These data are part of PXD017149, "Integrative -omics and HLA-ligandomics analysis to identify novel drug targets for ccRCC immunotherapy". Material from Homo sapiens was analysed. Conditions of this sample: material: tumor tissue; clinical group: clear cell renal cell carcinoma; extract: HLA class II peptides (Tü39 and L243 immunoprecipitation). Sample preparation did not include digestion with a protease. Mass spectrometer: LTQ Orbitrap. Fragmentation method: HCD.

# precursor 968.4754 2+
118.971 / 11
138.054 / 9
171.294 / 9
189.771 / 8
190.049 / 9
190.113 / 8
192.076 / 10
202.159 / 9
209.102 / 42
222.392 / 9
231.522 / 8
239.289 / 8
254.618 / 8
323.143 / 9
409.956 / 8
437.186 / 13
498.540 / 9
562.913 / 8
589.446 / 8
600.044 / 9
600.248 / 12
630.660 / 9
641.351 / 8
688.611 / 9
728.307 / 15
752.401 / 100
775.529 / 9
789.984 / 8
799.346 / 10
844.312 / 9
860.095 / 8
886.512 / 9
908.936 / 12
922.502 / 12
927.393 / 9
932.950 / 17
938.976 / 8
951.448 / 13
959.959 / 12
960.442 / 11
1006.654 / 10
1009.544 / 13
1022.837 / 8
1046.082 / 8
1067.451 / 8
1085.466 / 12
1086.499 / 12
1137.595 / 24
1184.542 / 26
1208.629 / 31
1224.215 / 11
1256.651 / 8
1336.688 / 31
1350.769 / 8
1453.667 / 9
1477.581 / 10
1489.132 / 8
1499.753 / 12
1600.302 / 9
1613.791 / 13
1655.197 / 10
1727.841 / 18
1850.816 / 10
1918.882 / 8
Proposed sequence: AHNNYQAQSAVPLRHET
Posterior probability: 0.99
Intensity explained: 55% | Cleavages seen: 12 of 16 | From protein: Alkaline phosphatase, tissue-nonspecific isozyme (ALPL, P05186) | Position in protein: 437-453 | Taxon: Homo sapiens | Observed mass: 1934.936 Da | Residues the ladder does not order: P12-E16
Ions assigned:
752.401,y6+
209.102,b2+
1336.688,y12+
1208.629,y11+
1184.542,b11+
1137.595,y10+
1727.841,y15+
932.950,y16++
728.307,b6+
437.186,b4+
1009.544,y9+
1613.791,y14+
1085.466,b10+
959.959,parent-NH3++
600.248,b5+
908.936,b16++
1499.753,y13+
922.502,y8+
799.346,b7+
323.143,b3+
927.393,b8+
1067.451,b10-H2O+